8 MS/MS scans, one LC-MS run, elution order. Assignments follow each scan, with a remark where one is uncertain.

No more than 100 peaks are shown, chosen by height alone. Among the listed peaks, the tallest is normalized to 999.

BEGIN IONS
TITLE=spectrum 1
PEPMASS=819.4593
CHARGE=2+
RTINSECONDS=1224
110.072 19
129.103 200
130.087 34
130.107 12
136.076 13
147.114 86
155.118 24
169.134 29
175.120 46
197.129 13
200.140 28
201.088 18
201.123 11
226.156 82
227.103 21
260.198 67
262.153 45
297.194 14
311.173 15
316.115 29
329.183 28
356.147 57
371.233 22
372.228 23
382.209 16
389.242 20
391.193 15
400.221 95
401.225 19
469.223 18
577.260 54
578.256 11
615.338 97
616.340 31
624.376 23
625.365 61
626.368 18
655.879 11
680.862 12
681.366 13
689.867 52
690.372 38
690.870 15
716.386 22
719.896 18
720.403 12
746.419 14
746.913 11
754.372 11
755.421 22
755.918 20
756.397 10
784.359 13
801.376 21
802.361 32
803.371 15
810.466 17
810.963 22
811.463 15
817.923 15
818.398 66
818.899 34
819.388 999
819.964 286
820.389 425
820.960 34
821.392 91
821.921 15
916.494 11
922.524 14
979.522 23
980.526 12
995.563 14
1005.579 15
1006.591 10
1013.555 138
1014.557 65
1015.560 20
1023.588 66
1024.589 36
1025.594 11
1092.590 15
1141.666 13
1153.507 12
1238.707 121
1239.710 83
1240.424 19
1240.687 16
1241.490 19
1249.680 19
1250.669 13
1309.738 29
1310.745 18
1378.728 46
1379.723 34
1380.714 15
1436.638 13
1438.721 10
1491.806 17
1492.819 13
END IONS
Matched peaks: y1-H2O = 129.103, y1-NH3 = 130.087, y1-H2O 13C = 130.107, y1 = 147.114, b2 = 200.140, internal AE = 201.088, internal SL = 201.123, internal PK = 226.156, internal PE = 227.103, y2 = 260.198, internal APK = 297.194, b3-H2O = 311.173, b3 = 329.183, internal PEE = 356.147, y3-H2O = 371.233, a4 = 372.228, b4-H2O = 382.209, y3 = 389.242, b4 = 400.221, b4 13C = 401.225, y5 = 615.338, y5 13C = 616.340, internal PKPSLT = 624.376, b6 = 625.365, b6 13C = 626.368, b13-H2O++ = 680.862, b13-NH3++ = 681.366, b13++ = 689.867, b13++ 13C = 690.372, b13++ 13C2 = 690.870, y6 = 716.386, y13++ = 719.896, y13++ 13C = 720.403, b14++ = 746.419, y14++ = 755.421, y14++ 13C = 755.918, p-H2O++ = 810.466, p-NH3++ = 810.963, p-NH3++ 13C = 811.463, y8 = 916.494, b9 = 922.524, y9-H2O = 995.563, b10-H2O = 1005.579, b10-H2O 13C = 1006.591, y9 = 1013.555, y9 13C = 1014.557, y9 13C2 = 1015.560, b10 = 1023.588, b10 13C = 1024.589, b10 13C2 = 1025.594, y10 = 1141.666, y11 = 1238.707, y11 13C = 1239.710, b12 = 1249.680, y12 = 1309.738, y12 13C = 1310.745, b13 = 1378.728, b13 13C = 1379.723, b14 = 1491.806, b14 13C = 1492.819
Peptide call: KAEAPKPSLTPEEIK
Assignment confidence: 0.99
Share of listed intensity explained: 46% | Order not fixed by the main ion series: S8-L9, P11-E12

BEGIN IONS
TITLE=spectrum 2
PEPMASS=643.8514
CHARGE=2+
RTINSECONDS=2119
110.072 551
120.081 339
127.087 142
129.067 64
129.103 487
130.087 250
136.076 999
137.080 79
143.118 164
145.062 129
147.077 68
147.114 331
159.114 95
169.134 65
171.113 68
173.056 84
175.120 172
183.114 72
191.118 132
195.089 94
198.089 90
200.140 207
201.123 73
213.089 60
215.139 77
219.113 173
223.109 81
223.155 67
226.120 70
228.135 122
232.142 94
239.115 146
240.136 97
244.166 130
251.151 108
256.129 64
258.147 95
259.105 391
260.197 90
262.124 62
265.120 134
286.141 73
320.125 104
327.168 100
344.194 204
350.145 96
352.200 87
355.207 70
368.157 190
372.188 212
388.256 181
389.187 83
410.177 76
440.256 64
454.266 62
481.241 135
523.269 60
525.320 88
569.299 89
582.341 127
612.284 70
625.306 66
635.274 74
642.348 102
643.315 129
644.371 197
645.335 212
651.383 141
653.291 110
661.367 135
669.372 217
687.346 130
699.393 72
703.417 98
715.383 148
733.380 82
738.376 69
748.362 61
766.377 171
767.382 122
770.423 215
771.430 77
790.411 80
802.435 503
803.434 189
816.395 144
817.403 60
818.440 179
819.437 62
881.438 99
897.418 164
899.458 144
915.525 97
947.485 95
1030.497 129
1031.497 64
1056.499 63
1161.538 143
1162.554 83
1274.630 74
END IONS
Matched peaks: y1-H2O = 129.103, y1-NH3 = 130.087, b2 = 145.062, y1 = 147.114, b3 = 259.105, y7-H2O++ = 344.194, b4 = 372.188, y8 = 802.435, y8 13C = 803.434, y9 = 915.525
Peptide call: SGNIIPGTVVDSK
Assignment confidence: 0.70
Other possibilities: SGNILPGTVVDSK, probability 0.30
I/L variants: identical fragment masses.

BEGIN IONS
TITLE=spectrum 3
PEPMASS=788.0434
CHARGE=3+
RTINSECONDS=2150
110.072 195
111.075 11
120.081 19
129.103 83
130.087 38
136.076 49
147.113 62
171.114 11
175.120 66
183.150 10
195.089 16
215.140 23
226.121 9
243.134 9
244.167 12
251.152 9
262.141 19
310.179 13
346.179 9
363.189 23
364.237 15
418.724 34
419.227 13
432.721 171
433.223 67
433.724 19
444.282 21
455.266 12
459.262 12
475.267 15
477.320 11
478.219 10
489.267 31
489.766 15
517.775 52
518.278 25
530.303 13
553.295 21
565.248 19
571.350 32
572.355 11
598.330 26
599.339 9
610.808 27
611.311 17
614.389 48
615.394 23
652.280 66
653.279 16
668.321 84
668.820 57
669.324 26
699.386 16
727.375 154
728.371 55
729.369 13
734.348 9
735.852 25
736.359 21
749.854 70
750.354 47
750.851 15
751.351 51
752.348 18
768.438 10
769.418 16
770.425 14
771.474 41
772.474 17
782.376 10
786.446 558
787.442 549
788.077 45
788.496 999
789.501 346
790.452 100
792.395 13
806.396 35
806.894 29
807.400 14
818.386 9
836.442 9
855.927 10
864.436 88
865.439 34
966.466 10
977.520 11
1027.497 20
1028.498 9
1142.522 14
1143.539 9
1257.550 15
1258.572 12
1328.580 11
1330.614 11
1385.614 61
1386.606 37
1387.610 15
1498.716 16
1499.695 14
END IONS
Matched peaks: imm H = 110.072, imm H 13C = 111.075, y1-H2O = 129.103, y1-NH3 = 130.087, imm Y = 136.076, y1 = 147.113, internal LG = 171.114, internal LE-CO = 215.140, internal LE = 243.134, internal HL = 251.152, y2 = 262.141, y3 = 363.189, b7++ = 432.721, b7++ 13C = 433.223, b7++ 13C2 = 433.724, y4 = 478.219, b8++ = 489.267, b8++ 13C = 489.766, b9++ = 517.775, b9++ 13C = 518.278, b10++ = 553.295, y5 = 565.248, b5 = 598.330, b5 13C = 599.339, b11++ = 610.808, b11++ 13C = 611.311, y6 = 652.280, y6 13C = 653.279, b12++ = 668.321, b12++ 13C = 668.820, b12++ 13C2 = 669.324, a6 = 699.386, b6 = 727.375, b13++ = 749.854, b13++ 13C = 750.354, b13++ 13C2 = 750.851, y7 = 751.351, y7 13C = 752.348, b14++ = 806.396, b14++ 13C = 806.894, b14++ 13C2 = 807.400, y15++ = 818.386, a7 = 836.442, b15++ = 855.927, b7 = 864.436, b7 13C = 865.439, b8 = 977.520, y9 = 1027.497, y9 13C = 1028.498, y10 = 1142.522, y11 = 1257.550, y12 = 1328.580, y13 = 1385.614, y13 13C = 1386.606, y13 13C2 = 1387.610
Peptide call: RQEALEHLGADDYLVSSDTDK
Assignment confidence: 0.99
Share of listed intensity explained: 38% | Order not fixed by the main ion series: R1-L5

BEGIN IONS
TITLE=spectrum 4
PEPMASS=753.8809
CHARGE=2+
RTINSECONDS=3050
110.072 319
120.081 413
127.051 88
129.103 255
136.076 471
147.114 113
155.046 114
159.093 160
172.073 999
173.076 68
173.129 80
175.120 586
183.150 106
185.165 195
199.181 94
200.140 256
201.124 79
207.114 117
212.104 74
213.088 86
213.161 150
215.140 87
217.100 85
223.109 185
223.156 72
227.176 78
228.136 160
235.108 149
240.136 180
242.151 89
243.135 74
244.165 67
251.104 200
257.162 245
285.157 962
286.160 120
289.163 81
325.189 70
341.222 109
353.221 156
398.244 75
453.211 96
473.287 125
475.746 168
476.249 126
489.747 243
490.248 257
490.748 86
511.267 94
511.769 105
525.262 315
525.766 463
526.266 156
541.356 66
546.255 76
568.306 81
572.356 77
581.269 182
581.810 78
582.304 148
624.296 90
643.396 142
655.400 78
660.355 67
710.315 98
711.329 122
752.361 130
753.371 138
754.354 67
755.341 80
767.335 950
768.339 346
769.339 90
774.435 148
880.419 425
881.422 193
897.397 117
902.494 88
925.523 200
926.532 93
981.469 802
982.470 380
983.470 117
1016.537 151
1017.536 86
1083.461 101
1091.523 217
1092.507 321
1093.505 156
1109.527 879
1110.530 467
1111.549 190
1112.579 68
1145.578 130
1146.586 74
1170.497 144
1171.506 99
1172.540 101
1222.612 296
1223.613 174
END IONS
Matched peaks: imm Y = 136.076, b2-NH3 = 155.046, b2 = 172.073, b2 13C = 173.076, y1 = 175.120, internal LL-CO = 199.181, internal NL-CO = 200.140, internal TI = 215.140, internal LL = 227.176, internal NL = 228.136, internal LQ = 242.151, a3 = 257.162, b3 = 285.157, b3 13C = 286.160, internal NLL = 341.222, b4 = 398.244, y3 = 453.211, y4 = 581.269, y5 = 710.315, y6 = 767.335, y6 13C = 768.339, y6 13C2 = 769.339, y7 = 880.419, y7 13C = 881.422, y8 = 981.469, y8 13C = 982.470, y8 13C2 = 983.470, y9-H2O = 1091.523, y9-NH3 = 1092.507, y9-NH3 13C = 1093.505, y9 = 1109.527, y9 13C = 1110.530, y10 = 1222.612, y10 13C = 1223.613
Peptide call: GNLLQTIGEQYDR
Assignment confidence: 0.99
Share of listed intensity explained: 55% | Order not fixed by the main ion series: G1-N2, Y11-D12
Likely also present: SYLENQMAVALGGR (2+), giving b2 = 251.104, y3 = 289.163, y5 = 473.287, y6 = 572.356, y7 = 643.396, y8 = 774.435, y9 = 902.494, y10 = 1016.537, y11 = 1145.578

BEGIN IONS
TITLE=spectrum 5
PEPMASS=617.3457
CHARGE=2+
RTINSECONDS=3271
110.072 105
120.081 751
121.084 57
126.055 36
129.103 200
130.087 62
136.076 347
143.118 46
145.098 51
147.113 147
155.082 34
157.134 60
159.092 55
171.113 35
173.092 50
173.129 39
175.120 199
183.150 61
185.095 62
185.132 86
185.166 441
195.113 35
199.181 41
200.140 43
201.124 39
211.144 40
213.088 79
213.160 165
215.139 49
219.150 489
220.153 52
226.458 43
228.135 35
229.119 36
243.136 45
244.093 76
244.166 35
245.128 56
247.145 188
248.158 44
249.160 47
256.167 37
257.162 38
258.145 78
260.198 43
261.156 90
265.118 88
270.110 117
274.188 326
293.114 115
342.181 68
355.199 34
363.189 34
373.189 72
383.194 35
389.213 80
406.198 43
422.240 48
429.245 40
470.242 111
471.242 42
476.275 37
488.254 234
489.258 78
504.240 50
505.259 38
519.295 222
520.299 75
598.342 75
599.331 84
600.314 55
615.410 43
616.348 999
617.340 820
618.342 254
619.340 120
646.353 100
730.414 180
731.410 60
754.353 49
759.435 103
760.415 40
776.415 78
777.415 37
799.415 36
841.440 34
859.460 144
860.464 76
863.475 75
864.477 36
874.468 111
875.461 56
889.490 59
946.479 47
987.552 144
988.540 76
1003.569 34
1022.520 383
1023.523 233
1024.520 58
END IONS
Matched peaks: imm F = 120.081, imm F 13C = 121.084, y1-H2O = 129.103, y1-NH3 = 130.087, y1 = 147.113, a2 = 219.150, a2 13C = 220.153, b2 = 247.145, y2 = 261.156, y6 = 646.353, y7 = 759.435, y8 = 874.468, y9 = 987.552
Peptide call: FVLDIGNTLNK
Assignment confidence: 0.99
Share of listed intensity explained: 22% | Order not fixed by the main ion series: F1-V2, G6-L9

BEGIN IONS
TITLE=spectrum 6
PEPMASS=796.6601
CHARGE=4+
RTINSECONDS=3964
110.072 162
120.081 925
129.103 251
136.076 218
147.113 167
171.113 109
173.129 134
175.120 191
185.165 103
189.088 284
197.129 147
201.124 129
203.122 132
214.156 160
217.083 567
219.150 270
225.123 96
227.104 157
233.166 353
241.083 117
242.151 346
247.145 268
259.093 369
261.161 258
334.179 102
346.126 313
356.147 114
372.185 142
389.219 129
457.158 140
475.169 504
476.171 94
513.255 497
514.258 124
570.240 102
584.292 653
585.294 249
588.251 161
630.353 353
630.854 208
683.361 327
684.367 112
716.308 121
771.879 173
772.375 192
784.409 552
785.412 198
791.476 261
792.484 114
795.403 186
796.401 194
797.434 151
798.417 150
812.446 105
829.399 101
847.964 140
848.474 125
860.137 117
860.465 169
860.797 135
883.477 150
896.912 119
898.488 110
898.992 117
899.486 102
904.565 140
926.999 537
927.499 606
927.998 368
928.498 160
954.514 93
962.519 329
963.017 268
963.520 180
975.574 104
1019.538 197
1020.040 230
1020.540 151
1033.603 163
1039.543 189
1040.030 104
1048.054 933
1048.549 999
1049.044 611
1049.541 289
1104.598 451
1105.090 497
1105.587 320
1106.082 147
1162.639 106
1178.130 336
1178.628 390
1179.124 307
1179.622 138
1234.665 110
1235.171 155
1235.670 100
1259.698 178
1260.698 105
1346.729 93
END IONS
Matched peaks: imm H = 110.072, imm F = 120.081, internal LG = 171.113, internal VT-CO = 173.129, y1 = 175.120, a2 = 189.088, internal VT = 201.124, internal IQ-CO = 214.156, b2 = 217.083, internal LF-CO = 233.166, internal EE-H2O = 241.083, internal IQ = 242.151, internal EE = 259.093, internal LF = 261.161, b3 = 346.126, internal QLF = 389.219, b4-H2O = 457.158, b4 = 475.169, b4 13C = 476.171, y5 = 513.255, y5 13C = 514.258, b5-H2O = 570.240, y6 = 584.292, y6 13C = 585.294, b5 = 588.251, y7 = 683.361, y7 13C = 684.367, b6 = 716.308, y8 = 784.409, y8 13C = 785.412, y16++ = 812.446, b7 = 829.399, y17++ = 847.964, y9 = 883.477, y18++ = 898.488, y18++ 13C = 898.992, y18++ 13C2 = 899.486, y19++ = 926.999, y19++ 13C = 927.499, y19++ 13C2 = 927.998, y19++ 13C3 = 928.498, y10 = 954.514, y20++ = 962.519, y20++ 13C = 963.017, y20++ 13C2 = 963.520, y21++ = 1019.538, y21++ 13C = 1020.040, y21++ 13C2 = 1020.540, y22-NH3++ = 1039.543, y22++ = 1048.054, y22++ 13C = 1048.549, y22++ 13C2 = 1049.044, y22++ 13C3 = 1049.541, y23++ = 1104.598, y24++ = 1178.130, y24++ 13C = 1178.628, y24++ 13C2 = 1179.124, y24++ 13C3 = 1179.622, y25++ = 1234.665, y25++ 13C = 1235.171, y25++ 13C2 = 1235.670, y27-NH3++ = 1346.729
Peptide call: SEEEIQLFLGNAGTAMRPLTAAVTVAGGHSR
Assignment confidence: 0.99
Share of listed intensity explained: 72% | Order not fixed by the main ion series: S1-E2, M16-A21, G27-S30
Likely also present: VFSPEEISAM[Oxidation]ILIK (2+), giving y1 = 147.113, b2 = 247.145, b3 = 334.179, y7 = 791.476, y9 = 1033.603, y10 = 1162.639, y11 = 1259.698

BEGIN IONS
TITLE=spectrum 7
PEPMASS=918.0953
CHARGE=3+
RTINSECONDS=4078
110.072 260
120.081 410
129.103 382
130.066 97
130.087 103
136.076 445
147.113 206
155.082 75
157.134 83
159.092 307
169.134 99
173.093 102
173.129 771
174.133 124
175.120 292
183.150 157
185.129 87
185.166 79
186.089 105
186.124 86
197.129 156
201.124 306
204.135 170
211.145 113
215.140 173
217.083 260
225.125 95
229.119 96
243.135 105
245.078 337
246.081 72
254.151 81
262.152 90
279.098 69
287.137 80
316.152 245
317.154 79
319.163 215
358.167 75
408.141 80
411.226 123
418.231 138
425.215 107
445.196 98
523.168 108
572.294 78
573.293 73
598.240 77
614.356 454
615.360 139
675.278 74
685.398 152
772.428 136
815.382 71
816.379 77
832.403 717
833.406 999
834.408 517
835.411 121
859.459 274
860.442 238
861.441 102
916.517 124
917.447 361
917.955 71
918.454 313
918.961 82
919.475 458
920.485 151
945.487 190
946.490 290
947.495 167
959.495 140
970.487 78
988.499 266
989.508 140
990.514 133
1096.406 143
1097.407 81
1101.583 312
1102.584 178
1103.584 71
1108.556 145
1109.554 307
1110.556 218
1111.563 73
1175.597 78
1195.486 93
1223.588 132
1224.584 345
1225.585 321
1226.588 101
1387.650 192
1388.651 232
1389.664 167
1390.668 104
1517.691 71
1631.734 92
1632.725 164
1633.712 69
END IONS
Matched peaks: imm F = 120.081, y1-H2O = 129.103, y1-NH3 = 130.087, y1 = 147.113, y2-H2O = 186.124, y2 = 204.135, b2 = 217.083, internal TAN = 287.137, y3 = 319.163, internal PVVD = 411.226, y4 = 418.231, y6 = 614.356, y6 13C = 615.360, y7 = 685.398, y8 = 772.428, y9 = 859.459, y10-H2O = 970.487, y10 = 988.499, y10 13C = 989.508, y10 13C2 = 990.514, b11 = 1096.406, b11 13C = 1097.407, y11 = 1101.583, y11 13C = 1102.584, y11 13C2 = 1103.584, b12 = 1195.486
Peptide call: TDSEGGFESDAVATANVLESSAPVVDGK
Assignment confidence: 0.99
Share of listed intensity explained: 26% | Order not fixed by the main ion series: T1-D2, S3-A11, A13-V17, P23-V24

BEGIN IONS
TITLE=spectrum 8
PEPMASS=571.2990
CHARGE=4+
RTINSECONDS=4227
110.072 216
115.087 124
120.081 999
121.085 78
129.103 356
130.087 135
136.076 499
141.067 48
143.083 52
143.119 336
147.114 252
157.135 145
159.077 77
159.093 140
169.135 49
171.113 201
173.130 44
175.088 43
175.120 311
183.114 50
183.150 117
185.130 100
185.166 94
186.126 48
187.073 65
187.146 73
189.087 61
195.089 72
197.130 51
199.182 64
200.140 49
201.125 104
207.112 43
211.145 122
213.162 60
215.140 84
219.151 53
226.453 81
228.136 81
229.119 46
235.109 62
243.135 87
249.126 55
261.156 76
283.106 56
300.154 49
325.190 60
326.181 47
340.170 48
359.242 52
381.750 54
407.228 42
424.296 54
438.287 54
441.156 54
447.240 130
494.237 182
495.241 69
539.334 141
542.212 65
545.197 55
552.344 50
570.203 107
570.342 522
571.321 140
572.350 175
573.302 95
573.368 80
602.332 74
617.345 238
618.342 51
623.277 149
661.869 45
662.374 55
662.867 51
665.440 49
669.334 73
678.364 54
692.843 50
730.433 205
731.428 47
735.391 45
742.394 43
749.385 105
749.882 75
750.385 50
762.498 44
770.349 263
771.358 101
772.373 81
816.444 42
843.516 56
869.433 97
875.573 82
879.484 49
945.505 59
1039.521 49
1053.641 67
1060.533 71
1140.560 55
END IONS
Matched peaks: imm H = 110.072, imm F = 120.081, imm F 13C = 121.085, a2 = 159.077, y1 = 175.120, b2 = 187.073, b3 = 300.154, y3 = 359.242, y5 = 602.332, y20+++ = 742.394, y8 = 945.505, y9 = 1060.533
Peptide call: GELLNVLAAFGHDETINEAIR
Assignment confidence: 0.99
Share of listed intensity explained: 19% | Order not fixed by the main ion series: L4-H12, E14-I16, N17-E18, A19-I20

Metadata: The proteins were cleaved with trypsin. Fragmentation | HCD.